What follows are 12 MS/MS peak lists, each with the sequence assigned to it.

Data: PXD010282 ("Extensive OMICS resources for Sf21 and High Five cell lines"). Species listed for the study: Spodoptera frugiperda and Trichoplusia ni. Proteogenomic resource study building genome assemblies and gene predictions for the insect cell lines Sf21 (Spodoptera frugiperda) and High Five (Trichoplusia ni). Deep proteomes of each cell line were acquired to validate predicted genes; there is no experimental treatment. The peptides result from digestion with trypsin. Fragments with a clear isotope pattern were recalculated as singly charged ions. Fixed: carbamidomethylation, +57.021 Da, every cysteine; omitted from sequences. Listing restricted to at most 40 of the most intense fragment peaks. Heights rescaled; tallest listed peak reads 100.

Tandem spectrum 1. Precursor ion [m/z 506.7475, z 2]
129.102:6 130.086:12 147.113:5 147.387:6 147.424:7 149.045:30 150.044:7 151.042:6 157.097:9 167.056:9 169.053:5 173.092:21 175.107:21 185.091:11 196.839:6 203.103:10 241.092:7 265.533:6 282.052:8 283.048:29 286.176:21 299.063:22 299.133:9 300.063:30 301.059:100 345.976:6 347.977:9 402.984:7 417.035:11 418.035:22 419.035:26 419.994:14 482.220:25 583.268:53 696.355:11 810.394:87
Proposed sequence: TTNLTFCR (confident, 98%)
Peak annotations: 482.220: y(3), 583.268: y(4), 696.355: y(5), 810.394: y(6), 203.103: b(2), 185.091: b(2)-18, 299.133: b(3)-18, 175.107: a(2)

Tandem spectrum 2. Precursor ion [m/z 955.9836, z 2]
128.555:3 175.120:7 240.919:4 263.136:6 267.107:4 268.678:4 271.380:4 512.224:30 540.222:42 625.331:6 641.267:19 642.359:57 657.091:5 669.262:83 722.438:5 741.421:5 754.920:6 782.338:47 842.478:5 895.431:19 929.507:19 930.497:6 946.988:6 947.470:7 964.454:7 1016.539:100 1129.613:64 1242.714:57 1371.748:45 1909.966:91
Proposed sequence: (-17.03)-QYQHELLSSTVPEIQR (confident, 99%)
Peak annotations: 175.120: y(1), 642.359: y(5), 741.421: y(6), 842.478: y(7), 929.507: y(8), 1016.539: y(9), 1129.613: y(10), 1242.714: y(11), 1371.748: y(12), 754.920: y(13)^2+, 540.222: b(4), 669.262: b(5), 782.338: b(6), 895.431: b(7), 625.331: y(5)-17, 964.454: b(8)-18, 512.224: a(4), 641.267: a(5), 946.988: prec-18^2+, 947.470: prec-17^2+, 267.107: int(HE)

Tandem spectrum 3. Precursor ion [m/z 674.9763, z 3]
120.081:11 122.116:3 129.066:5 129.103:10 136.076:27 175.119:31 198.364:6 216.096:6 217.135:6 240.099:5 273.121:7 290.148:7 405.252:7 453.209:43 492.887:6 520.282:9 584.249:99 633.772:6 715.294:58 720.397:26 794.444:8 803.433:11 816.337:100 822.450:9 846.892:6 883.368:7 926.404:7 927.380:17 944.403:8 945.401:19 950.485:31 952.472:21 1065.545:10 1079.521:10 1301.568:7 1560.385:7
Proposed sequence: KYLDSLTEEQTMMYDR (confident, 99%)
Peak annotations: 175.119: y(1), 290.148: y(2), 453.209: y(3), 584.249: y(4), 715.294: y(5), 816.337: y(6), 944.403: y(7), 405.252: b(3), 520.282: b(4), 720.397: b(6), 950.485: b(8), 1079.521: b(9), 273.121: y(2)-17, 926.404: y(7)-18, 927.380: y(7)-17, 803.433: b(7)-18, 136.076: Imm-Y

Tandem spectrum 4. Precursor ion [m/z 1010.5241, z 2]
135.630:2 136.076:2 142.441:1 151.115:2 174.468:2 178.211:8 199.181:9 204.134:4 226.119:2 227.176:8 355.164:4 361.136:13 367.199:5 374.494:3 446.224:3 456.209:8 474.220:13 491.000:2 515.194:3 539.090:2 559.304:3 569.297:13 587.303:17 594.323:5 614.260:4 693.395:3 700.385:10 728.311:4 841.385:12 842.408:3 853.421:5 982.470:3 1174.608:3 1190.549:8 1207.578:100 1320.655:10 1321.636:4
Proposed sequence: IITGSDLLPQECVNLYGK (confident, 99%)
Peak annotations: 204.134: y(2), 367.199: y(3), 594.323: y(5), 693.395: y(6), 853.421: y(7), 982.470: y(8), 1207.578: y(10), 1320.655: y(11), 227.176: b(2), 587.303: b(6), 700.385: b(7), 1190.549: y(10)-17, 569.297: b(6)-18, 199.181: a(2), 559.304: a(6), 226.119: int(PQ), 355.164: int(PQE), 361.136: int(TGSD), 515.194: int(PQEC), 614.260: int(PQECV), 136.076: Imm-Y

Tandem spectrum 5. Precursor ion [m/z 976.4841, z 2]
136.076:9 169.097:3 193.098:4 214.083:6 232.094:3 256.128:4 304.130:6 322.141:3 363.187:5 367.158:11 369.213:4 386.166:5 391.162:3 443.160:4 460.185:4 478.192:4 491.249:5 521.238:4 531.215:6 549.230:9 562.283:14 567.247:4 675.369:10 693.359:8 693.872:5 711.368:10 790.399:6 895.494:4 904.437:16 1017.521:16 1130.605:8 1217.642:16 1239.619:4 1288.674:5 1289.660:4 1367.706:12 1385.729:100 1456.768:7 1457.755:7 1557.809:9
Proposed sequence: SSGYTAPASLLNDIAQTDK (confident, 99%)
Peak annotations: 363.187: y(3), 491.249: y(4), 562.283: y(5), 675.369: y(6), 790.399: y(7), 904.437: y(8), 1017.521: y(9), 1130.605: y(10), 1217.642: y(11), 1288.674: y(12), 1385.729: y(13), 693.359: y(13)^2+, 1456.768: y(14), 1557.809: y(15), 232.094: b(3), 567.247: b(6), 1367.706: y(13)-18, 214.083: b(3)-18, 478.192: b(5)-18, 549.230: b(6)-18, 169.097: int(AP), 256.128: int(PAS), 304.130: int(GYT-18), 322.141: int(GYT), 369.213: int(PASL), 136.076: Imm-Y

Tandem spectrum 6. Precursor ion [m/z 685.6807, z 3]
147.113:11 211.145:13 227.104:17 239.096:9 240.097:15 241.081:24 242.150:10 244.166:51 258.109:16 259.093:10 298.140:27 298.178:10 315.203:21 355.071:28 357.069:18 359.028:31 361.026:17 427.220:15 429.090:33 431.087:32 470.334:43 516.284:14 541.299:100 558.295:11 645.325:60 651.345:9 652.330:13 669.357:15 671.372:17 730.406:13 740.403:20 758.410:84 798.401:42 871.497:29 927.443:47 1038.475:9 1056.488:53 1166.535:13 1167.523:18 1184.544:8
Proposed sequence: SPLFAELLQEEEQPEAPK (confident, 99%)
Peak annotations: 147.113: y(1), 244.166: y(2), 315.203: y(3), 541.299: y(5), 669.357: y(6), 798.401: y(7), 927.443: y(8), 1056.488: y(9), 1184.544: y(10), 298.178: b(3), 516.284: b(5), 645.325: b(6), 758.410: b(7), 871.497: b(8), 427.220: y(4)-17, 651.345: y(6)-18, 652.330: y(6)-17, 1038.475: y(9)-18, 1166.535: y(10)-18, 1167.523: y(10)-17, 740.403: b(7)-18, 211.145: int(PL), 227.104: int(PE), 240.097: int(QE-18), 241.081: int(EE-18), 242.150: int(LQ), 258.109: int(QE), 259.093: int(EE), 298.140: int(PEA), 558.295: int(PLFAE)

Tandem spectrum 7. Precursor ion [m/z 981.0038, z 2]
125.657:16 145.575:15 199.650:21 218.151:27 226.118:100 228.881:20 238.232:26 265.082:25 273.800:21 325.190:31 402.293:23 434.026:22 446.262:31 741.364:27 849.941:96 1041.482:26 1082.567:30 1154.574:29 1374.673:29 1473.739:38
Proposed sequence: VYPQVYESEHALVIDAK (fairly confident, 90%)
Peak annotations: 218.151: y(2), 446.262: y(4), 1082.567: y(10), 1374.673: y(12), 1473.739: y(13), 849.941: y(15)^2+

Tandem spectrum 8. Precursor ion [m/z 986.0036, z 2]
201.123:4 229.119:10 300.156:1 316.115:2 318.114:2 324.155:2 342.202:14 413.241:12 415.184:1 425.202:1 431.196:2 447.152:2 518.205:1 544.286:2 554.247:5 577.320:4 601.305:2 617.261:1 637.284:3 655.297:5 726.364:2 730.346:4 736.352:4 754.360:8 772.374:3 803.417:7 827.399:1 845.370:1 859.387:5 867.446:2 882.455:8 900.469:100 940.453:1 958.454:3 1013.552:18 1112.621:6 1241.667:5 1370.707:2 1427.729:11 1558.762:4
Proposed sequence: DLLAMGEEVLPPETETVK (confident, 99%)
Peak annotations: 577.320: y(5), 803.417: y(7), 900.469: y(8), 1013.552: y(9), 1112.621: y(10), 1241.667: y(11), 1370.707: y(12), 1427.729: y(13), 1558.762: y(14), 229.119: b(2), 342.202: b(3), 413.241: b(4), 544.286: b(5), 601.305: b(6), 730.346: b(7), 859.387: b(8), 958.454: b(9), 882.455: y(8)-18, 940.453: b(9)-18, 201.123: a(2), 316.115: int(GEE), 318.114: int(MGE), 324.155: int(PPE), 415.184: int(GEEV), 425.202: int(PPET), 447.152: int(MGEE), 554.247: int(PPETE), 655.297: int(PPETET)

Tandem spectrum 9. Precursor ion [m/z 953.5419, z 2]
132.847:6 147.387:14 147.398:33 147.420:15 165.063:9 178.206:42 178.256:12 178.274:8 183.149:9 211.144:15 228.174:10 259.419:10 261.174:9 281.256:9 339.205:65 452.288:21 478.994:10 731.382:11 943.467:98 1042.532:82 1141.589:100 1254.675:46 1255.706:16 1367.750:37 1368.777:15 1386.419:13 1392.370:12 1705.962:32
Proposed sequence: SLPLQLLVVPDRDNQAK (fairly confident, 90%)
Peak annotations: 731.382: y(6), 943.467: y(8), 1042.532: y(9), 1141.589: y(10), 1254.675: y(11), 1367.750: y(12), 1705.962: y(15), 183.149: int(LP-28), 211.144: int(LP), 339.205: int(PLQ), 452.288: int(LPLQ)

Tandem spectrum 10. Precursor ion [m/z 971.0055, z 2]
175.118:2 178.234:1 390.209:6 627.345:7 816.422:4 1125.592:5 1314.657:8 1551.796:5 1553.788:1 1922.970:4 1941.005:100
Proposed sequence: LRELDAQVAEPITDSQR (fairly confident, 90%)
Peak annotations: 175.118: y(1), 390.209: y(3), 816.422: y(7), 1314.657: y(12), 627.345: b(5), 1125.592: b(10), 1551.796: b(14), 1941.005: prec

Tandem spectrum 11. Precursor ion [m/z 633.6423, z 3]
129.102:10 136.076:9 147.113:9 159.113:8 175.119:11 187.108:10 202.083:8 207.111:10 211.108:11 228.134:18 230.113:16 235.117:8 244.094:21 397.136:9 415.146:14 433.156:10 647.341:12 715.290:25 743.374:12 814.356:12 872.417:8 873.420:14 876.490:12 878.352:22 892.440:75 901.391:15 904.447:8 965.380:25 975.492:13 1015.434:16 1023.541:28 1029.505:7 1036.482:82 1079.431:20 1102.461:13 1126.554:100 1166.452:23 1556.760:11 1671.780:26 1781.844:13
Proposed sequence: VQDSTEIPHPYNIEEK (fairly confident, 90%)
Peak annotations: 147.113: y(1), 892.440: y(7), 1029.505: y(8), 1126.554: y(9), 1556.760: y(13), 1671.780: y(14), 228.134: b(2), 129.102: y(1)-18, 1781.844: y(15)-18, 211.108: b(2)-17, 433.156: int(DSTE), 136.076: Imm-Y

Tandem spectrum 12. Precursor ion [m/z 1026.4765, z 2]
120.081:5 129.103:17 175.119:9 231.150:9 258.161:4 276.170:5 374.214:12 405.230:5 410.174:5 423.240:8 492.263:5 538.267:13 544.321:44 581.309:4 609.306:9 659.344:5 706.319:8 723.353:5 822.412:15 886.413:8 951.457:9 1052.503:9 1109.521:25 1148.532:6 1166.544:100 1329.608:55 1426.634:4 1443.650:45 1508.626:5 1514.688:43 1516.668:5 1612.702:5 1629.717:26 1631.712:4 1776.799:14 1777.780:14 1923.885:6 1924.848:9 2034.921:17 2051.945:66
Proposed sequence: KFFDANYGGTEYDAVAQR (confident, 99%)
Peak annotations: 175.119: y(1), 374.214: y(3), 544.321: y(5), 659.344: y(6), 822.412: y(7), 951.457: y(8), 1052.503: y(9), 1109.521: y(10), 1166.544: y(11), 1329.608: y(12), 1443.650: y(13), 1514.688: y(14), 1629.717: y(15), 1776.799: y(16), 276.170: b(2), 423.240: b(3), 538.267: b(4), 609.306: b(5), 723.353: b(6), 886.413: b(7), 1508.626: b(13), 1148.532: y(11)-18, 1426.634: y(13)-17, 1612.702: y(15)-17, 258.161: b(2)-18, 405.230: b(3)-18, 706.319: b(6)-17, 581.309: a(5), 2051.945: prec, 410.174: int(FFD), 120.081: Imm-F